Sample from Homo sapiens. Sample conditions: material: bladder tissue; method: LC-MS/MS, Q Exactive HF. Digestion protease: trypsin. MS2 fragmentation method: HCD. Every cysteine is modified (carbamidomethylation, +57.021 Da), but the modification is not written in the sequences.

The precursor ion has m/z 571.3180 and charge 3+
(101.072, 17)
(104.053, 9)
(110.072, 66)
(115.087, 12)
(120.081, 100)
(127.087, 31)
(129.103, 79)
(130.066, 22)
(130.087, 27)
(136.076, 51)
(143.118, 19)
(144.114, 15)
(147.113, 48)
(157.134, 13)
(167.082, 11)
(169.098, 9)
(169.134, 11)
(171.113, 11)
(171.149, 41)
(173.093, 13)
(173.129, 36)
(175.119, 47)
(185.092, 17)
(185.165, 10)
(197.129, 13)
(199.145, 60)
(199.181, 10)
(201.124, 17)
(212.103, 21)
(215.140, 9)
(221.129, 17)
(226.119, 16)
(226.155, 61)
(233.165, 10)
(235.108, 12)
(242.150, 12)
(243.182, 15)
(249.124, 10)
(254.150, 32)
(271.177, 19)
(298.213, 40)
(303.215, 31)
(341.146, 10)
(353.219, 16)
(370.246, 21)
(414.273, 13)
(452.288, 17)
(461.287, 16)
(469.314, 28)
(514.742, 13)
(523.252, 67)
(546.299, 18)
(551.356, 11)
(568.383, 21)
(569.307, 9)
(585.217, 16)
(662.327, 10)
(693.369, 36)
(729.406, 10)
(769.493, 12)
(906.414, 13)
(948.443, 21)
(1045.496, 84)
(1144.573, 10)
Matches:
1. [+43.0058]-KVVVVVPNEEDWKK	confident
Modified residues: carbamylation on the N-terminus
Elemental formula: C78H126N20O23
Monoisotopic mass: 1710.9305 Da
Mass error: +1.0 ppm
Backbone bonds with an ion: 8 of 13
Source protein: Heterogeneous nuclear ribonucleoprotein U-like protein 2 (HNRNPUL2, Q1KMD3)
Residues: 558-571
Protein's organism: Homo sapiens
Order not fixed by the main ion series: K1-V2, N8-D11, W12-K13
Explained peaks: 127.087 -> b2-H2O(2+), 129.103 -> y1-H2O, 130.087 -> y1-NH3, 144.114 -> a1, 147.113 -> y1, 226.155 -> b4-H2O(2+), 243.182 -> a2, 254.150 -> b2-NH3, 271.177 -> b2, 298.213 -> int. VVV, 341.146 -> int. PNE, 353.219 -> b3-NH3, 370.246 -> b3, 452.288 -> b4-NH3, 461.287 -> y3, 469.314 -> b4, 514.742 -> y8-NH3(2+), 523.252 -> y8(2+), 551.356 -> b5-NH3, 568.383 -> b5, 585.217 -> int. PNEED, 948.443 -> y7, 1045.496 -> y8, 1144.573 -> y9